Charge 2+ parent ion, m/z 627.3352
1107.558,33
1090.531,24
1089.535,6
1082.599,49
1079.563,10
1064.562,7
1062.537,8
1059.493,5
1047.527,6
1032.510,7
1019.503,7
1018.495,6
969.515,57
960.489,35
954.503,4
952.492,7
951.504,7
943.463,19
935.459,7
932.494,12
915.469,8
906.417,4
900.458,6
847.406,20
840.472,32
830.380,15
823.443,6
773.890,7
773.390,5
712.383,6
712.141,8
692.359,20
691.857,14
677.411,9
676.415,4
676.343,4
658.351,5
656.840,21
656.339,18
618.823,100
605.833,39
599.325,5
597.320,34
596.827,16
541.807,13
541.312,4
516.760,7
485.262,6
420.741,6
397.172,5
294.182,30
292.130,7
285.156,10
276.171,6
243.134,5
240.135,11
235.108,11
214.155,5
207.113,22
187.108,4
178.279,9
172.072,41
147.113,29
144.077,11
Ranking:
  (carb)-QIEYRNLFK	0.85
Modified residues: carbamylation on the N-terminus
Theoretical neutral mass: 1252.6564 Da
Precursor mass error: -0.5 ppm
Taxon: Homo sapiens
Neutral mass: 1252.656 Da
Order not fixed by the main ion series: R5-N6
Assignments: 144.077 a1, 147.113 y1, 172.072 b1, 243.134 internal IE, 276.171 y2-18, 285.156 b2, 294.182 y2, 397.172 b3-17, 420.741 y6^2, 485.262 y7^2, 541.807 y8^2, 618.823 parent-17^2, 677.411 y5, 823.443 y6-17, 830.380 b6-17, 840.472 y6, 847.406 b6, 932.494 a7, 943.463 b7-17, 951.504 y7-18, 952.492 y7-17, 960.489 b7, 969.515 y7, 1079.563 a8, 1082.599 y8, 1090.531 b8-17, 1107.558 b8

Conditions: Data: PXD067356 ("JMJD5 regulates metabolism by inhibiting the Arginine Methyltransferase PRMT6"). Species listed for the study: Homo sapiens and Mus musculus. Recorded for this sample: genotype: JMJD5 catalytically dead mutant. Proteins were cut into peptides with trypsin. Spectra from Orbitrap Fusion Lumos, fragmentation method HCD.